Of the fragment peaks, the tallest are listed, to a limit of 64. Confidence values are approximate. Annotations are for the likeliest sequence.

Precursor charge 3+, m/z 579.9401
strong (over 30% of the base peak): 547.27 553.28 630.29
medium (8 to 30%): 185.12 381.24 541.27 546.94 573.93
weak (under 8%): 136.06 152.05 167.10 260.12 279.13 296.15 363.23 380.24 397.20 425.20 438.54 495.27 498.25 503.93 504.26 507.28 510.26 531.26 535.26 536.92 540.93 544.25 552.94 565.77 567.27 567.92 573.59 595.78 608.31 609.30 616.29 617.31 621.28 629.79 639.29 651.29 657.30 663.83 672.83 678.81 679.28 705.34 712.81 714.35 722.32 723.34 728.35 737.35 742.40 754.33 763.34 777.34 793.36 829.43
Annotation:
prec-H3PO4+++ 547.27
b12-H3PO4++ 630.29
y3 381.24
y1 185.12
prec-H2O+++ 573.93
y12-H3PO4++ 608.31
y14+++ 536.92
b5 651.29
b14-H3PO4++ 728.35
y10-H3PO4++ 495.27
y13-H3PO4++ 672.83
b6 722.32
y12++ 657.30
b10++ 567.27
y10++ 544.25
b3 425.20
b14++ 777.34
b7 793.36
b2-NH3 279.13
y5-H3PO4 507.28
b11++ 595.78
b2 296.15
y6-NH3 754.33
b6 iso1 723.34
y3-H2O 363.23
y13-H2O++ 712.81
y12+++ 438.54
b12++ 679.28
b13-H3PO4++ 678.81
Best candidate: ER(+10.01)EPEAASSR(+10.01)GS(+79.97)PVR(+10.01)
Reliability: almost certain
Elemental formula: C47[13C]18H111N12[15N]12O28P
Matched intensity: 64%
Bonds covered: 10 of 14
Source protein: Ubiquitin carboxyl-terminal hydrolase 39 (USP39, Q53GS9)
Precursor neutral mass: 1736.798 Da

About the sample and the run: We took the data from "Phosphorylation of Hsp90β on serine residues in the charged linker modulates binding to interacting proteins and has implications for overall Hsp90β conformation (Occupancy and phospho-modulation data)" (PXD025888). Taxon: Homo sapiens. Measurements were performed with Orbitrap Fusion as the instrument.